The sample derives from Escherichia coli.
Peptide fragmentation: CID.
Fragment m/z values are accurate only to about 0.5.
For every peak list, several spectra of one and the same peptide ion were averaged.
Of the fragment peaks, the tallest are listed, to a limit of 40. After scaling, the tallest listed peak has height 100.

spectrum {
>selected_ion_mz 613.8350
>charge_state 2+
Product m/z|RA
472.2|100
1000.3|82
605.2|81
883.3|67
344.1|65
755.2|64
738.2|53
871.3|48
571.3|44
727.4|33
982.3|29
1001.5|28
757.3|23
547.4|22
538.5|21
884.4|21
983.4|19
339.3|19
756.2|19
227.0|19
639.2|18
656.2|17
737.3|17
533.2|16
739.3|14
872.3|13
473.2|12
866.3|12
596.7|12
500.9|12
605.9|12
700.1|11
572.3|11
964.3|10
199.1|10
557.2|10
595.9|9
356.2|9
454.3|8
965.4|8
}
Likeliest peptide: ILENGEVKPLD (0.99)
PTMs: none
Share of listed intensity explained: 70%
Bonds covered: 8 of 10
Taxon: Escherichia coli
Identified fragments:
| m/z | ion |
|---|---|
| 199.1 | a(2) |
| 227.0 | b(2) |
| 344.1 | y(3) |
| 356.2 | b(3) |
| 472.2 | y(4) |
| 473.2 | y(4) isotope |
| 500.9 | y(9)++ |
| 547.4 | b(10)++ |
| 557.2 | y(10)++ |
| 571.3 | y(5) |
| 572.3 | y(5) isotope |
| 639.2 | b(6)-NH3 |
| 656.2 | b(6) |
| 737.3 | b(7)-H2O |
| 738.2 | b(7)-NH3 |
| 755.2 | b(7) |
| 756.2 | b(7) isotope |
| 757.3 | y(7) |
| 866.3 | b(8)-NH3 |
| 871.3 | y(8) |
| 872.3 | y(8) isotope |
| 883.3 | b(8) |
| 884.4 | b(8) isotope |
| 1000.3 | y(9) |